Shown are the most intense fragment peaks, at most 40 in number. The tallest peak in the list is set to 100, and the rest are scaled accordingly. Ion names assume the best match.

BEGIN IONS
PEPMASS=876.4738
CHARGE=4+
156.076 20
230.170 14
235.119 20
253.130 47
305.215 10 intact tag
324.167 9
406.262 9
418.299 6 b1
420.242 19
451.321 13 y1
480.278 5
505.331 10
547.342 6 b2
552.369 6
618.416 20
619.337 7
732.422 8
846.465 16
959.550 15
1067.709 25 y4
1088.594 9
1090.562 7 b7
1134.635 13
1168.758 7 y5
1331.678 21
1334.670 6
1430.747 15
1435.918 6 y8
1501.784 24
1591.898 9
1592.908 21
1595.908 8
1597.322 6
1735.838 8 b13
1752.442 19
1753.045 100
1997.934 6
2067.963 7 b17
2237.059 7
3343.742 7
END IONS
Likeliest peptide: [TMTpro]-LEAIEDDSGRETDSSSAPAVTPSK[TMTpro]K[TMTpro] (high)
Modifications: a TMTpro tag on the N-terminus, a TMTpro tag on K24 and a TMTpro tag on K25
Elemental formula: C130[13C]21H251N33[15N]6O54
Error: +1.2 ppm
Matched intensity: 16%
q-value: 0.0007
Protein: Ubiquitin carboxyl-terminal hydrolase 14 (Usp14, Q9JMA1)
Measured neutral mass: 3501.866 Da

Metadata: Sample organism: Mus musculus. Recorded for this sample: strain: C57BL/6J; genotype: wild type; mixed in run: ages 6, 15, 24 and 30 months. Proteolysis: trypsin. Acquisition was done on Orbitrap Fusion Lumos.